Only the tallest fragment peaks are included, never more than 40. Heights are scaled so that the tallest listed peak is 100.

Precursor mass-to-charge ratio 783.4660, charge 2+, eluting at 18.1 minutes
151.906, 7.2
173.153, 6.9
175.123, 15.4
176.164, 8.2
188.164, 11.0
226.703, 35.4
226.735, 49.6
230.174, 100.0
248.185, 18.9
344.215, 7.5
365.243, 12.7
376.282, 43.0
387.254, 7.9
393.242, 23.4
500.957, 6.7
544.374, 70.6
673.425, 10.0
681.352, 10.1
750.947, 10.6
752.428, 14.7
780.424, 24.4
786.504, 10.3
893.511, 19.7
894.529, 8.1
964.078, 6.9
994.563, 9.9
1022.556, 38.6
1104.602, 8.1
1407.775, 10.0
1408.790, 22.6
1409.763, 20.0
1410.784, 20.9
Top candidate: (tmt)-YSSGGVLEPAK(tmt) (99%)
Mods: a TMT 6/10/11-plex tag on the N-terminus and a TMT 6/10/11-plex tag on K11 | Chemical formula: C65[13C]8H118N14[15N]2O21 | Precursor error: +19.7 ppm | Bond coverage: 6 of 10
Annotation: 230.17: intact tag, 365.24: a1, 376.28: y1, 393.24: b1, 544.37: y3, 673.43: y4, 681.35: b5, 752.43: a6, 780.42: b6, 786.50: y5, 893.51: b7, 894.53: b7 M+1, 994.56: a8, 1022.56: b8

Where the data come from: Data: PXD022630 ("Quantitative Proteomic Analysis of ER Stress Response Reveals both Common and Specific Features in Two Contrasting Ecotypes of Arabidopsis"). The sample was obtained from Arabidopsis thaliana. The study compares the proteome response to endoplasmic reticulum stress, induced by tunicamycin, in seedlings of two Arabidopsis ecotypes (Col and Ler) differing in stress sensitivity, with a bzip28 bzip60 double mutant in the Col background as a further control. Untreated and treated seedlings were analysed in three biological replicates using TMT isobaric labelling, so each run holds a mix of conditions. The proteins were cleaved with trypsin. Instrument = Q Exactive; fragmentation = HCD.